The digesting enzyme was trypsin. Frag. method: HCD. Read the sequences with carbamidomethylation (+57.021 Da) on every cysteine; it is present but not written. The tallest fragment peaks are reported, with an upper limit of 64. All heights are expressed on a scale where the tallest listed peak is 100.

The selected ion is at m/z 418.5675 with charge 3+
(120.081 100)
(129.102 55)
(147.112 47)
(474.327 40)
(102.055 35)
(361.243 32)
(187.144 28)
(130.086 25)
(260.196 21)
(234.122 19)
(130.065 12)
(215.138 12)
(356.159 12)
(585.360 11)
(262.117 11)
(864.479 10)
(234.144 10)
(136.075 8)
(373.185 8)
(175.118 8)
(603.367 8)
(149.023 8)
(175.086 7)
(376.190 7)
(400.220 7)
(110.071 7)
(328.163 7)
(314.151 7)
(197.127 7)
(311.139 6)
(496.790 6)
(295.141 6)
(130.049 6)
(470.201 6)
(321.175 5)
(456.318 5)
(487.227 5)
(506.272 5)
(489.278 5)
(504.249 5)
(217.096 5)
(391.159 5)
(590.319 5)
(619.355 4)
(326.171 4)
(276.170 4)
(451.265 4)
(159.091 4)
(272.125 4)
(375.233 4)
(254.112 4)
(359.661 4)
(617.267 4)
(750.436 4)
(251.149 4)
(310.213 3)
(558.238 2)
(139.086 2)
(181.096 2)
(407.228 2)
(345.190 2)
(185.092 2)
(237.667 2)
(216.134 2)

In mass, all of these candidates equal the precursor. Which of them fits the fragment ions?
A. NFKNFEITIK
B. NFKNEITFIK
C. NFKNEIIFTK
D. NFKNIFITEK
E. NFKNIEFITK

It's A: NFKNFEITIK.

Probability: 0.99
Explained peaks:
m/z 102.055: imm(E)
m/z 120.081: imm(F)
m/z 129.102: y1-H2O
m/z 130.086: y1-NH3
m/z 147.112: y1
m/z 187.144: int(IT-CO)
m/z 197.127: int(IT-H2O)
m/z 215.138: int(IT)
m/z 234.122: a2
m/z 237.667: y4²⁺
m/z 260.196: y2
m/z 262.117: b2
m/z 276.170: int(FK)
m/z 361.243: y3
m/z 373.185: b3-NH3
m/z 391.159: int(NFE)
m/z 456.318: y4-H2O
m/z 474.327: y4
m/z 487.227: b4-NH3
m/z 496.790: y8²⁺
m/z 504.249: b4
m/z 585.360: y5-H2O
m/z 603.367: y5
m/z 750.436: y6
m/z 864.479: y7